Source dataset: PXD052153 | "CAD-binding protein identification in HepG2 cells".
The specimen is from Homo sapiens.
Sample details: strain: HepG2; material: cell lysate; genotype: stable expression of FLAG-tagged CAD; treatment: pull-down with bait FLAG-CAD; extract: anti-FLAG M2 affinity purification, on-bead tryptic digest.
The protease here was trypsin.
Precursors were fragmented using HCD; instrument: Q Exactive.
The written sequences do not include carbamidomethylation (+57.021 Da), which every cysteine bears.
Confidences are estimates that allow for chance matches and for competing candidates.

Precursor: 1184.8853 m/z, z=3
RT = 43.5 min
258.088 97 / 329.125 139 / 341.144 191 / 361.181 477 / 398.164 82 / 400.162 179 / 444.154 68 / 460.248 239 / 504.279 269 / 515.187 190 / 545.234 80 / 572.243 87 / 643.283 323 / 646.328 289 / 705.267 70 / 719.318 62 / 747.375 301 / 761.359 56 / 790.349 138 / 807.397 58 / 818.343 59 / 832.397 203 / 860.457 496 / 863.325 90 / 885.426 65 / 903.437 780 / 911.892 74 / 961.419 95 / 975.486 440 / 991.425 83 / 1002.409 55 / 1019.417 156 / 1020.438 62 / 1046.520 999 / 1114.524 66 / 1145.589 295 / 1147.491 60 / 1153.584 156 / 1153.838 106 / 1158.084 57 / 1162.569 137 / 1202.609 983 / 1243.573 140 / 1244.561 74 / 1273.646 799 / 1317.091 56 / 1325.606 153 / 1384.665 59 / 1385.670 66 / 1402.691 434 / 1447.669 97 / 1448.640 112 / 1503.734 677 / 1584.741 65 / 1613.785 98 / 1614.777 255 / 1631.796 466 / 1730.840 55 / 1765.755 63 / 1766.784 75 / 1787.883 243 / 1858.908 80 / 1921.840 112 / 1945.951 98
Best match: LFKDPCAAPNEGFCSAGVQTEAGVADLTWVGER
Confidence in the match: near certain
PTMs: only the fixed ones
Formula: C154H234N42O51S2
Monoisotopic mass: 3551.6450 Da
Precursor mass error: -3.1 ppm
Matched intensity: 83%
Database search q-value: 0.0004
Species: Homo sapiens
Peptide ends: one end was not made by the enzyme
Residues the ladder does not order: L1-D4, P5-C6, P9-N10, G12-F13, G31-R33
Fragment ions:
mz,ion
258.09,internal PC
329.13,internal PCA
341.14,internal PNE
361.18,y3
398.16,internal PNEG
400.16,internal PCAA
444.15,internal DPCA
460.25,y4
504.28,b4
545.23,internal PNEGF
646.33,y5
705.27,internal PNEGFC
747.38,y6
761.36,b6
807.40,y15-H2O(2+)
832.40,b7
860.46,y7
885.43,b8-H2O
903.44,b8
911.89,b17(2+)
961.42,b18(2+)
975.49,y8
1046.52,y9
1114.52,b10
1145.59,y10
1202.61,y11
1243.57,b11
1273.65,y12
1317.09,y25-NH3(2+)
1325.61,y25(2+)
1384.67,y13-H2O
1385.67,y13-NH3
1402.69,y13
1447.67,b13
1503.73,y14
1613.79,y15-H2O
1614.78,y15-NH3
1631.80,y15
1765.76,b16
1787.88,y17
1858.91,y18
1921.84,b18
1945.95,y19